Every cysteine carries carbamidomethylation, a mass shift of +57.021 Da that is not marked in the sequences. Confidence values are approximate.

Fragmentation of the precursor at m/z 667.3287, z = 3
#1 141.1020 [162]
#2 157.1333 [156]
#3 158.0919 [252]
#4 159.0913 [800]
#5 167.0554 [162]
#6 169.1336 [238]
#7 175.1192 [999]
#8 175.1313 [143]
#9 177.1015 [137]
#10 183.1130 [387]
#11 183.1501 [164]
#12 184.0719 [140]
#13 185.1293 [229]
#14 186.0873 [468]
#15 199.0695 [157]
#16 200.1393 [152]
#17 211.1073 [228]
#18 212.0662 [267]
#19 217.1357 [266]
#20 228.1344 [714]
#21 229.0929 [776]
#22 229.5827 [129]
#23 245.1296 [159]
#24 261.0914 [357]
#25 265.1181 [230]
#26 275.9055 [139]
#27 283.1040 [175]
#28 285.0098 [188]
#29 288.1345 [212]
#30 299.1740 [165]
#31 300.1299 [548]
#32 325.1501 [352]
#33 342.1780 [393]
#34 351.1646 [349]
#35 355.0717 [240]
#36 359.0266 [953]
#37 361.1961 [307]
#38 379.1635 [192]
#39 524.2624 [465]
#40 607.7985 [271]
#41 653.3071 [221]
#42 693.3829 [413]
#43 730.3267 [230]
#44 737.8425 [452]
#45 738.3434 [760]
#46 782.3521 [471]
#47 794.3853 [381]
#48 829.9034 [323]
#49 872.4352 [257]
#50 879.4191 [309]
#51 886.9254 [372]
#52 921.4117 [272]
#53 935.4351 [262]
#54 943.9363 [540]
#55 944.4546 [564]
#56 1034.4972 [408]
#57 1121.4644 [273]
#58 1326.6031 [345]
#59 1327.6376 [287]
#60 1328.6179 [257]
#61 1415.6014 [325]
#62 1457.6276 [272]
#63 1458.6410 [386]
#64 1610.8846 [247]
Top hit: INNAIMEYIREEYWR
Chance of being right: 99%
Formula: C90H134N24O26S | Theoretical neutral mass: 1998.9622 Da | Mass error: +1.0 ppm | Bond coverage: 10 of 14 | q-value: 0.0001 | Source protein: threonine--tRNA ligase (MMYC01_204001, A0A175W5S0) | Precursor neutral mass: 1998.964 Da
Peak annotations:
int(AI-28) 157.13
y1-17 158.09
Imm-W 159.09
y1 175.12
int(AI) 185.13
int(NA) 186.09
a2 200.14
b2-17 211.11
int(IM-28) 217.14
b2 228.13
int(NN) 229.09
int(IM) 245.13
int(ME) 261.09
int(NAI) 299.17
int(NNA) 300.13
b3-17 325.15
b3 342.18
y2 361.20
y3 524.26
y8(2+) 607.80
y4 653.31
y10(2+) 737.84
y10(2+) 13C 738.34
y5 782.35
y11(2+) 794.39
y12(2+) 829.90
y13(2+) 886.93
y14-17(2+) 935.44
y7-17 1034.50
y9-17 1326.60

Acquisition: Species of origin: Madurella mycetomatis. The sample: strain: MM55; material: mycelia; treatment: iron limitation; time: 7 days; medium: iron-deplete yeast nitrogen base with glucose and glutamine, pH 6.5; extract: SDS lysate, FASP tryptic digest. Protease for the digest: trypsin. Tandem mass spectra were obtained on Q Exactive by means of HCD fragmentation.